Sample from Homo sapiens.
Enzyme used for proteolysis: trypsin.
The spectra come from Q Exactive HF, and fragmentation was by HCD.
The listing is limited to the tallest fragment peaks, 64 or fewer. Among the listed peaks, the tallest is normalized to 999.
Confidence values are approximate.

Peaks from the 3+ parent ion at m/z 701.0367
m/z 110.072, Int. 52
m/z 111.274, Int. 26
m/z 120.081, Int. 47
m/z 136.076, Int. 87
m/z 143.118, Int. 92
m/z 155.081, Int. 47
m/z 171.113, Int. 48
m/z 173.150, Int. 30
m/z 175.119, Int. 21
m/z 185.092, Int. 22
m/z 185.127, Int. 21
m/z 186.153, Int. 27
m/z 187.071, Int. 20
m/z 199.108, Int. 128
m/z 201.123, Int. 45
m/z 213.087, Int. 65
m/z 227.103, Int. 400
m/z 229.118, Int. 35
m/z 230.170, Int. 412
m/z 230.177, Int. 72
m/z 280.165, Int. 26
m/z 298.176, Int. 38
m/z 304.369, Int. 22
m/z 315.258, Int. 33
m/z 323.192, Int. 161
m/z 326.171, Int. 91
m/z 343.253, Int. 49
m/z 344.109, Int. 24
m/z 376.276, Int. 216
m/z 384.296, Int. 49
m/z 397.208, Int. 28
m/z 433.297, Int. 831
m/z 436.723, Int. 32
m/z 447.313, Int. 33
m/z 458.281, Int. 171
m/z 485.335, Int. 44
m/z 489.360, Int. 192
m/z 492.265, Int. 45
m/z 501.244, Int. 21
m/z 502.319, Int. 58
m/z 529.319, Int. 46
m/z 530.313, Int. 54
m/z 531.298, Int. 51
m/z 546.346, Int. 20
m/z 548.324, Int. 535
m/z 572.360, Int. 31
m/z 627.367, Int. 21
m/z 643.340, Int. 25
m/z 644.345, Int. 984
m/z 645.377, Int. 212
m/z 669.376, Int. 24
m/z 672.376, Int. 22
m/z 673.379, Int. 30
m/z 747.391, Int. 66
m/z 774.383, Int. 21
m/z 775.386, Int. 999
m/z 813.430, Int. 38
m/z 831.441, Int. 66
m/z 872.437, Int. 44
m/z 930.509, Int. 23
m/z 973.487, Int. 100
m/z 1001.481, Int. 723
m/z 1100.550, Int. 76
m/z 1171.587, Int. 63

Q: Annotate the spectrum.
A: 775.386 b5 | 644.345 b4 | 433.297 y2 | 1001.481 b7 | 548.324 y3 | 230.170 whole tag | 227.103 internal PE | 376.276 y1 | 645.377 y4 | 458.281 b2 | 323.192 y4++ | 199.108 internal PE-CO | 973.487 a7 | 143.118 internal VA-CO | 326.171 internal PEV | 1100.550 b8 | 831.441 y6 | 747.391 a5 | 213.087 internal PN(+0.98) | 1171.587 b9 | 530.313 y3-H2O | 531.298 y3-NH3 | 343.253 b1 | 171.113 internal VA | 155.081 internal GP | 529.319 b3 | 201.123 internal EV-CO | 872.437 b6 | 813.430 y6-H2O | 229.118 internal EV | 315.258 a1 | 397.208 internal PEVA | 930.509 y7 | 185.092 internal PN(+0.98)-CO | 627.367 y4-H2O | 187.071 internal DA

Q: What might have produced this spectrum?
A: (+229.16)-LDADMPEVAVEGPN(+0.98)GK(+229.16)
ID confidence: confident

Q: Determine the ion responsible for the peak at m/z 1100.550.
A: For m/z 1100.550, the assignment is b8: the first 8 residues (LDADMPEV), charge 1+.

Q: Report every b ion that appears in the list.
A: b1, b2, b3, b4, b5, b6, b7, b8 and b9.

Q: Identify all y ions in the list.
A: y1, y2, y3, y4, y6 and y7.